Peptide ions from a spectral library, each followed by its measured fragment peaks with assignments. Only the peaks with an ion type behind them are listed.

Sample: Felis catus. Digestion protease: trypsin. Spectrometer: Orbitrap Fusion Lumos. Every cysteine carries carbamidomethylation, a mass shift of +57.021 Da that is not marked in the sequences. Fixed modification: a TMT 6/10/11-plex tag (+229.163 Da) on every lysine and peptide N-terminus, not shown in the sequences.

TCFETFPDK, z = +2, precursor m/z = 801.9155
230.169	999	whole tag
331.217	165	b1
376.274	882	y1
491.246	192	b2
588.353	664	y3
610.315	164	a3
735.424	204	y4
739.361	105	a4
767.354	335	b4
792.905	199	prec-H2O(2+)
836.468	135	y5
840.404	105	a5
868.400	535	b5
987.474	187	a6
997.458	187	b6-H2O
1015.466	509	b6
1112.579	105	y7
1227.543	294	b8
Confidence: very strong

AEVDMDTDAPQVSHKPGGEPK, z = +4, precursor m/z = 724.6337
104.052	85	M immonium
226.118	260	internal PQ
230.169	408	whole tag
247.074	73	internal DM
301.207	72	b1
325.186	75	internal PQV
407.236	58	y6(2+)
430.249	177	b2
473.328	446	y2
529.317	191	b3
573.669	315	y12(3+)
582.354	135	internal SHK
585.865	263	y7(2+)
597.347	76	y13(3+)
644.344	846	b4
654.394	219	y8(2+)
681.423	79	internal VSHK
697.910	536	y9(2+)
716.411	77	y5
747.444	316	y10(2+)
775.383	279	b5
802.959	119	y11-NH3(2+)
811.471	118	y11(2+)
813.464	999	y6
859.999	685	y12(2+)
890.410	440	b6
895.517	109	y13(2+)
906.532	133	internal PQVSHK
953.029	62	y14(2+)
991.460	59	b7
1106.483	667	b8
1177.520	500	b9
Confidence: very strong

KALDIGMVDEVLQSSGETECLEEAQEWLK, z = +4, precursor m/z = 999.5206
159.091	152	W immonium
230.169	273	whole tag
376.274	721	y1
443.789	178	b4(2+)
489.358	317	y2
594.362	293	b7(2+)
643.896	109	b8(2+)
675.435	244	y3
701.410	425	b9(2+)
765.930	999	b10(2+)
804.484	200	y4
806.458	123	b11-H2O(2+)
815.464	948	b11(2+)
872.006	334	b12(2+)
886.569	118	b4
932.536	141	y5
936.040	213	b13(2+)
979.554	195	b14(2+)
1003.576	217	y6
1132.625	118	y7
Confidence: very strong